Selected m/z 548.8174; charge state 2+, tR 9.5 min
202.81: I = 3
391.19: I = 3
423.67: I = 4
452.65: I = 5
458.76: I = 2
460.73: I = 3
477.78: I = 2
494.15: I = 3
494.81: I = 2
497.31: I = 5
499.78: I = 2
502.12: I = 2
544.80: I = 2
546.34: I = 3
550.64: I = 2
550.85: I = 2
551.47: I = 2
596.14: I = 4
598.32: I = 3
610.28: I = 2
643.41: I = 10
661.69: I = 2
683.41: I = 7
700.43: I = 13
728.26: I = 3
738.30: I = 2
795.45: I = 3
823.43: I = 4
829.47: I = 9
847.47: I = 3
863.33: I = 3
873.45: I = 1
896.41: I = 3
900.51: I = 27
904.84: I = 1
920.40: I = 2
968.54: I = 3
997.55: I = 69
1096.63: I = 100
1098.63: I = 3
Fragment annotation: 643.41 y6, 700.43 y7, 829.47 y8, 900.51 y9, 997.55 y10, 683.41 y7-NH3, 1096.63 p, 497.31 internal PSALK
Interpretation: VPAEGPSALKK
Probability: 0.99
Mods: none | Formula: C49H85N13O15 | Calculated monoisotopic mass: 1095.6288 Da | Intensity explained: 74% | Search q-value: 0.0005 | Source protein: Phospho-2-dehydro-3-deoxyheptonate aldolase (PDIGIT_LOCUS13670, A0A9W4URG3) | Species: Periconia digitata | Residues whose order the peaks leave open: P6-K11

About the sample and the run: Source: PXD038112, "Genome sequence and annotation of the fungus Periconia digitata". Sample source (organism): Periconia digitata. Conditions of this sample: strain: Y3 (CNCM I-4278); material: mycelium. Proteolytic enzyme: trypsin. Tandem mass spectra were obtained on timsTOF Pro.